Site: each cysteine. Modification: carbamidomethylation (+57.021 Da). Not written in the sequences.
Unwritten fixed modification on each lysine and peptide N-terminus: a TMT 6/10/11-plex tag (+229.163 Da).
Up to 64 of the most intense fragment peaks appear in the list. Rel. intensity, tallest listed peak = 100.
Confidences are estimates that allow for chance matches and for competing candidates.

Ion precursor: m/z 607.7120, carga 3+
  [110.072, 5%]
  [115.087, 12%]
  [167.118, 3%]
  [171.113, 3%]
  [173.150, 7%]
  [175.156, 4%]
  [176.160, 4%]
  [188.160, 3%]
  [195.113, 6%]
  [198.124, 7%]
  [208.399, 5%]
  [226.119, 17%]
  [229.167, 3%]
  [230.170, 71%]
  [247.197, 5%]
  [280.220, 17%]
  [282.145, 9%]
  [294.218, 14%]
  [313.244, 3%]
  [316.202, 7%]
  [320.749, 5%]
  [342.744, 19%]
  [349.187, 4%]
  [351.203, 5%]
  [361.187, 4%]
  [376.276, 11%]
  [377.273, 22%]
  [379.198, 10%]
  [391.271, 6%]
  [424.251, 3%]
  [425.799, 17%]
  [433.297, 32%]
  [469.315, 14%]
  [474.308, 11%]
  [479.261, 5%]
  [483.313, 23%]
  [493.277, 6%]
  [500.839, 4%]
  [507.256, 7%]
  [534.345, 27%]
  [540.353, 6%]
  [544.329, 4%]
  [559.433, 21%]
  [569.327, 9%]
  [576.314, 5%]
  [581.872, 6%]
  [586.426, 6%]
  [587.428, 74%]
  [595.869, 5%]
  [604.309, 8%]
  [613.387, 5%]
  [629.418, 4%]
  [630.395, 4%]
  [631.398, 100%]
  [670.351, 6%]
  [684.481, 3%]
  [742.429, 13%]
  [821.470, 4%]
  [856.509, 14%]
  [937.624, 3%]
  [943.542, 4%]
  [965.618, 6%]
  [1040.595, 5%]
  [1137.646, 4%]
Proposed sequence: KPPPSPQPTGK (0.99)
Modifications: only the fixed ones; Chemical formula: C75[13C]12H144N17[15N]3O21; Monoisotopic mass: 1820.1129 Da; Error: +0.7 ppm; Bond coverage: 9 of 10; Residues whose order the peaks leave open: P6-Q7
Interpreted peaks:
167.12	internal PP-CO
195.11	internal PP
198.12	internal PQ-CO
226.12	internal PQ
230.17	tag ion
282.15	internal PPS
294.22	b1++
316.20	y4++
342.74	b2++
376.28	y1+
379.20	internal PPPS
391.27	b3++
433.30	y2+
474.31	b5-H2O++
483.31	b5++
507.26	internal PPSPQ
534.35	y3+
559.43	a1+
569.33	y9++
587.43	b1+
595.87	b7++
604.31	internal PPPSPQ
613.39	y4-H2O+
631.40	y4+
684.48	b2+
742.43	y5-NH3+
856.51	y6+
937.62	a5+
943.54	y7+
965.62	b5+
1040.60	y8+
1137.65	y9+

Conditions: The origin of the sample is Homo sapiens. Recorded for this sample: run type: fraction series; material: cells; fraction: 7. The peptides result from digestion with trypsin. These are HCD spectra acquired on Q Exactive HF.